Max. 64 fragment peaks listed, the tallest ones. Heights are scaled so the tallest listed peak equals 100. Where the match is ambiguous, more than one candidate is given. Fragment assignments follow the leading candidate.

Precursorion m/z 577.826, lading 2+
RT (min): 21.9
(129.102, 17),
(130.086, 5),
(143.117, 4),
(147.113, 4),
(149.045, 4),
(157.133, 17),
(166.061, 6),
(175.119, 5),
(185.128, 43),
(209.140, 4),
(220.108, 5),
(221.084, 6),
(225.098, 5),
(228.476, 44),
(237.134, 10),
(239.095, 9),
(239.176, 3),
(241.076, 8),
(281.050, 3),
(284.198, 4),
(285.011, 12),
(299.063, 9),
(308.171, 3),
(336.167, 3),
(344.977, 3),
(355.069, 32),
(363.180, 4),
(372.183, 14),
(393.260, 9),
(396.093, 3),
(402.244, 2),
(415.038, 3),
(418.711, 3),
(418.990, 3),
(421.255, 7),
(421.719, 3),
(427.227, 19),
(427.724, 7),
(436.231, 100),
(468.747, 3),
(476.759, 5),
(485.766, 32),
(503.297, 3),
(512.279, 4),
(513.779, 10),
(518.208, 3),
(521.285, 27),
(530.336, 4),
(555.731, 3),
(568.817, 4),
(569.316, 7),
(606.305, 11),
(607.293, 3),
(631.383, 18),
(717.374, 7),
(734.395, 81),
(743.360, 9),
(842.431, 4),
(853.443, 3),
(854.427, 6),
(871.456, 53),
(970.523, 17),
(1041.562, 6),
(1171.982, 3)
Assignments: y1 +K = 147.113 | y5 = 530.336 | y6 +T = 631.383 | y7 +C = 734.395 | y8 +H = 871.456 | y8++ = 436.231 | y9 +V = 970.523 | y9++ = 485.766 | y10 +A = 1041.562 | y10++ = 521.285 | b2 +IA = 185.128 | b3 +V = 284.198 | b4 +H = 421.255 | y1-H2O = 129.102 | y1-NH3 = 130.086 | y7-NH3 = 717.374 | y8-H2O = 853.443 | y8-NH3 = 854.427 | y8-H2O++ = 427.227 | y9-H2O++ = 476.759 | y10-H2O++ = 512.279 | a2 = 157.133 | a4 = 393.260 | precursor-H2O++ = 568.817 | precursor-NH3++ = 569.316 | internal VH-CO = 209.140 | internal VH = 237.134 | internal HC = 241.076 | internal AVH = 308.171
Top hit: IAVHCTVRGAK
Match probability: 99%
Could also be: none found
Modified residues: none
Theoretical neutral mass: 1153.6390 Da
Share of listed intensity explained: 68%
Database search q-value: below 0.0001
Precursor neutral mass: 1153.637 Da

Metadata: Organism(s): Homo sapiens. Conditions of this sample: strain: HEK-293T; material: nuclear extract; extract: mNeonGreen-Trap immunoprecipitation. The digestion used trypsin. Spectra from Orbitrap Exploris 480, fragmentation method HCD.